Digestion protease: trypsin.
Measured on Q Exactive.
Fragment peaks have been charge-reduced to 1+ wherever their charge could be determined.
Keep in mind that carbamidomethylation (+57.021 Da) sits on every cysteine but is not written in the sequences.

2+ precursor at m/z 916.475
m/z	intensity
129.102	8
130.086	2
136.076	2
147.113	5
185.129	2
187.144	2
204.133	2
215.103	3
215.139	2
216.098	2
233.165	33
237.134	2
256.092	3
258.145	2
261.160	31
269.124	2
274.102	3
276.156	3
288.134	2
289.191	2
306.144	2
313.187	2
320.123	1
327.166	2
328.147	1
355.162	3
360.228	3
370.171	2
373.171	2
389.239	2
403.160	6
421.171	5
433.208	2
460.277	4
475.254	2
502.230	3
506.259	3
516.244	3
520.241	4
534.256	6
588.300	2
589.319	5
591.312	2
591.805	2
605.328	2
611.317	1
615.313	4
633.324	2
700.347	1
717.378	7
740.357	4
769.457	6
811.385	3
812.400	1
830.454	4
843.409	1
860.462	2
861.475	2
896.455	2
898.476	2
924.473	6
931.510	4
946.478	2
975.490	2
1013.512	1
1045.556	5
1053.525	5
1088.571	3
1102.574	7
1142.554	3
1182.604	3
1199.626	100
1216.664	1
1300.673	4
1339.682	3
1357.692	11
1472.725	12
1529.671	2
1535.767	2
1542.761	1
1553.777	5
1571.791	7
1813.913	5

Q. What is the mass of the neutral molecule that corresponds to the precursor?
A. 1830.935 Da, i.e. (m/z − 1.00728) × 2.

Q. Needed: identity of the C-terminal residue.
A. K (lysine).

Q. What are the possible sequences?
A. FIVDGTPGNTIQEALEK
Estimated probability: 99%

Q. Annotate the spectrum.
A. 147.113 -> y1 +K, 276.156 -> y2 +E, 389.239 -> y3 +L, 460.277 -> y4 +A, 589.319 -> y5 +E, 717.378 -> y6 +Q, 830.454 -> y7 +I, 931.510 -> y8 +T, 1045.556 -> y9 +N, 1102.574 -> y10 +G, 1199.626 -> y11 +P, 1300.673 -> y12 +T, 1357.692 -> y13 +G, 1472.725 -> y14 +D, 1571.791 -> y15 +V, 261.160 -> b2 +FI, 360.228 -> b3 +V, 475.254 -> b4 +D, 633.324 -> b6 +GT, 129.102 -> y1-H2O, 130.086 -> y1-NH3, 258.145 -> y2-H2O, 700.347 -> y6-NH3, 1182.604 -> y11-NH3, 591.312 -> y11-H2O²⁺, 591.805 -> y11-NH3²⁺, 1339.682 -> y13-H2O, 1553.777 -> y15-H2O, 615.313 -> b6-H2O, 233.165 -> a2, 605.328 -> a6, 185.129 -> int. AL, 187.144 -> int. TI-CO, 215.103 -> int. VD, 215.139 -> int. TI, 216.098 -> int. NT, 256.092 -> int. DGT-H2O, 269.124 -> int. PGN, 274.102 -> int. DGT, 370.171 -> int. TPGN, 373.171 -> int. VDGT, 611.317 -> int. PGNTIQ

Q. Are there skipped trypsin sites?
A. The peptide contains none.